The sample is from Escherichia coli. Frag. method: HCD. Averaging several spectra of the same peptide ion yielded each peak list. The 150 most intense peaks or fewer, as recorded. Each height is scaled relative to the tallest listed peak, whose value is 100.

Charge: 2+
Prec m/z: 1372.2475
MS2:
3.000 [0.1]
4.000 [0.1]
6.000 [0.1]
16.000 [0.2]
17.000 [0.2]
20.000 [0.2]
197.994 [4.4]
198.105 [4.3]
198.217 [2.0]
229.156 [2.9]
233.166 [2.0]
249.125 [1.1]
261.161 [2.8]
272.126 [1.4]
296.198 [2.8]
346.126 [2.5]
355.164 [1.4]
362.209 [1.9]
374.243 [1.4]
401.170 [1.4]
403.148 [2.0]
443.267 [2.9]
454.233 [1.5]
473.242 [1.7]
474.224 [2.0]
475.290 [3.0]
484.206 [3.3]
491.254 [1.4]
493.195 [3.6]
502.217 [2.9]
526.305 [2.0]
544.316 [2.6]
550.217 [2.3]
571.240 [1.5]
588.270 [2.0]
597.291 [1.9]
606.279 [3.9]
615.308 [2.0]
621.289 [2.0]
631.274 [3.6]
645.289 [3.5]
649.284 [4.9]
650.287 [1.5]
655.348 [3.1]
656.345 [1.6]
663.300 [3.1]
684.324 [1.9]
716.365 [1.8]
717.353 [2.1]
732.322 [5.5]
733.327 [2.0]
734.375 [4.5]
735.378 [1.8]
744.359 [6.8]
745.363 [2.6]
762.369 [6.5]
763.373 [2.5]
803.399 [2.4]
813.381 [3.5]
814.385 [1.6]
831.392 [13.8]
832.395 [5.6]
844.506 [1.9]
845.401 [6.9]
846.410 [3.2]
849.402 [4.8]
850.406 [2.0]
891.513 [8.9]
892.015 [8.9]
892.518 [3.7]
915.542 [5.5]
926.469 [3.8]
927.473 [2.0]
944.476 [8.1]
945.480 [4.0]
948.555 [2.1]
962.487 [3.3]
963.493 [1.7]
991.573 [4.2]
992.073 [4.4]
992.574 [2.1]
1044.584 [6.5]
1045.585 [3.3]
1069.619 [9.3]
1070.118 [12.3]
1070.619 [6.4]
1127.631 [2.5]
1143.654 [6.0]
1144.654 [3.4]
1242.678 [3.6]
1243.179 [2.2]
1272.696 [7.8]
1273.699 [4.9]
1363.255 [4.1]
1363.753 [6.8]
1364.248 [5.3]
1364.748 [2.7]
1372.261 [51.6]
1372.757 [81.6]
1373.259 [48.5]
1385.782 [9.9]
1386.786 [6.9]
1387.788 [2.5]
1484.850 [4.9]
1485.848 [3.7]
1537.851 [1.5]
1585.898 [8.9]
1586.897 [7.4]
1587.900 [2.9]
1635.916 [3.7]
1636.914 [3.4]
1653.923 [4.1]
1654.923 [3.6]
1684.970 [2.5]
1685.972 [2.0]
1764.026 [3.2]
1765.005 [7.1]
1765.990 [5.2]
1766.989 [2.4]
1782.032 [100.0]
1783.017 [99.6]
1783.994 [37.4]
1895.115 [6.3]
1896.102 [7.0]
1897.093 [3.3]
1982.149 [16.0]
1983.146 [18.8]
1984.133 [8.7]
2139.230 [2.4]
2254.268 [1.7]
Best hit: IFTEDGVSIPVTVIEVEANRVTQVK
Confidence: very strong
Modified residues: none
Calculated monoisotopic mass: 2742.4804 Da
Share of listed intensity explained: 86%
Protein's organism: Escherichia coli
Order not fixed by the main ion series: I1-F2, N19-V21, Q23-K25
Matched peaks: 1782.03: y(16), 1783.02: y(16) 13C, 1372.76: p²⁺ 13C, 1372.26: p²⁺, 1373.26: p²⁺ 13C2, 1783.99: y(16) 13C2, 1983.15: y(18) 13C, 1982.15: y(18), 831.39: b(8)-H2O, 1070.12: y(20)²⁺ 13C, 1385.78: y(12), 1069.62: y(20)²⁺, 1585.90: y(14), 892.02: y(16)²⁺ 13C, 891.51: y(16)²⁺, 1984.13: y(18) 13C2, 944.48: b(9)-H2O, 1272.70: y(11), 1586.90: y(14) 13C, 1765.01: y(16)-NH3, 1896.10: y(17) 13C, 1386.79: y(12) 13C, 1363.75: p-H2O²⁺ 13C, 744.36: b(7)-H2O, 762.37: b(7), 1044.58: y(9), 1070.62: y(20)²⁺ 13C2, 1895.12: y(17), 1143.65: y(10), 832.40: b(8)-H2O 13C, 915.54: y(8), 1364.25: p-H2O²⁺ 13C2, 1765.99: y(16)-NH3 13C, 1273.70: y(11) 13C, 1484.85: y(13), 849.40: b(8), 734.38: a(7), 992.07: y(18)²⁺ 13C, 991.57: y(18)²⁺, 1363.26: p-H2O²⁺, 945.48: b(9)-H2O 13C, 606.28: b(5), 1485.85: y(13) 13C, 892.52: y(16)²⁺ 13C2, 493.20: int FTED, 645.29: b(6)-H2O, 1144.65: y(10) 13C, 962.49: b(9), 1045.59: y(9) 13C, 1897.09: y(17) 13C2, 663.30: b(6), 475.29: y(4), 1587.90: y(14) 13C2, 229.16: y(2)-NH3, 261.16: b(2), 1364.75: p-H2O²⁺ 13C3, 745.36: b(7)-H2O 13C, 346.13: int TED, 1387.79: y(12) 13C2, 763.37: b(7) 13C, 1684.97: y(15), 1766.99: y(16)-NH3 13C2, 992.57: y(18)²⁺ 13C2, 850.41: b(8) 13C, 403.15: int TEDG, 233.17: a(2), 1685.97: y(15) 13C, 588.27: b(5)-H2O, 844.51: y(7), 362.21: b(3), 735.38: a(7) 13C, 963.49: b(9) 13C, 473.24: b(4)-H2O, 374.24: y(3), 491.25: b(4), 272.13: int DGV, 401.17: int EDGV, 249.13: int FT